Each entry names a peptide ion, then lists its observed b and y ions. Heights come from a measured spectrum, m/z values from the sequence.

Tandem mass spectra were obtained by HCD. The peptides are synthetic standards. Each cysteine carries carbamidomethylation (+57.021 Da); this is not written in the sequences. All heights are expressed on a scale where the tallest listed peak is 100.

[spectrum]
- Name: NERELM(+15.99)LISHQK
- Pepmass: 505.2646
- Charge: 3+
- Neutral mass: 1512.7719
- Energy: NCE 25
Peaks
mass=147.11 int=9 assignment=y(1)+
mass=244.09 int=3 assignment=b(2)+
mass=250.13 int=3 assignment=y(4)++
mass=265.12 int=1 assignment=b(4)++
mass=275.17 int=12 assignment=y(2)+
mass=306.68 int=9 assignment=y(5)++
mass=321.66 int=6 assignment=b(5)++
mass=363.22 int=6 assignment=y(6)++
mass=395.18 int=50 assignment=b(6)++
mass=400.19 int=1 assignment=b(3)+
mass=412.23 int=8 assignment=y(3)+
mass=436.74 int=9 assignment=y(7)++
mass=451.72 int=20 assignment=b(7)++
mass=493.28 int=3 assignment=y(8)++
mass=499.26 int=100 assignment=y(4)+
mass=508.27 int=4 assignment=b(8)++
mass=529.24 int=8 assignment=b(4)+
mass=551.78 int=2 assignment=b(9)++
mass=612.35 int=44 assignment=y(5)+
mass=620.31 int=5 assignment=b(10)++
mass=635.85 int=18 assignment=y(10)++
mass=642.32 int=22 assignment=b(5)+
mass=684.34 int=9 assignment=b(11)++
mass=700.37 int=10 assignment=y(11)++
mass=725.43 int=41 assignment=y(6)+
mass=789.36 int=25 assignment=b(6)+
mass=872.47 int=3 assignment=y(7)+
mass=902.44 int=26 assignment=b(7)+
mass=985.55 int=1 assignment=y(8)+
mass=1015.52 int=2 assignment=b(8)+
mass=1102.56 int=2 assignment=b(9)+

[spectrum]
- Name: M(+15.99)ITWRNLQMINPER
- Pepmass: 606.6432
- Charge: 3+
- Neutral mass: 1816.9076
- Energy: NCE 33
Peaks
mass=175.12 int=36 assignment=y(1)+
mass=261.13 int=15 assignment=b(2)+
mass=362.17 int=4 assignment=b(3)+
mass=401.21 int=28 assignment=y(3)+
mass=409.70 int=8 assignment=b(6)++
mass=515.26 int=33 assignment=y(4)+
mass=530.27 int=6 assignment=b(8)++
mass=595.79 int=4 assignment=b(9)++
mass=628.34 int=25 assignment=y(5)+
mass=635.84 int=7 assignment=y(10)++
mass=709.36 int=5 assignment=b(11)++
mass=728.88 int=26 assignment=y(11)++
mass=757.88 int=4 assignment=b(12)++
mass=759.38 int=32 assignment=y(6)+
mass=779.40 int=100 assignment=y(12)++
mass=818.40 int=10 assignment=b(6)+
mass=835.94 int=9 assignment=y(13)++
mass=887.44 int=13 assignment=y(7)+
mass=931.48 int=7 assignment=b(7)+
mass=1059.54 int=9 assignment=b(8)+
mass=1114.57 int=5 assignment=y(9)+

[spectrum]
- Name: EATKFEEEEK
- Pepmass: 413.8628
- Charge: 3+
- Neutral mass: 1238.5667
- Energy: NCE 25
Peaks
mass=147.11 int=18 assignment=y(1)+
mass=201.09 int=2 assignment=b(2)+
mass=267.62 int=1 assignment=y(4)++
mass=276.16 int=31 assignment=y(2)+
mass=405.20 int=31 assignment=y(3)+
mass=405.68 int=23 assignment=y(6)++
mass=469.73 int=62 assignment=y(7)++
mass=520.25 int=100 assignment=y(8)++
mass=534.24 int=94 assignment=y(4)+
mass=555.77 int=22 assignment=y(9)++
mass=663.28 int=32 assignment=y(5)+
mass=810.35 int=41 assignment=y(6)+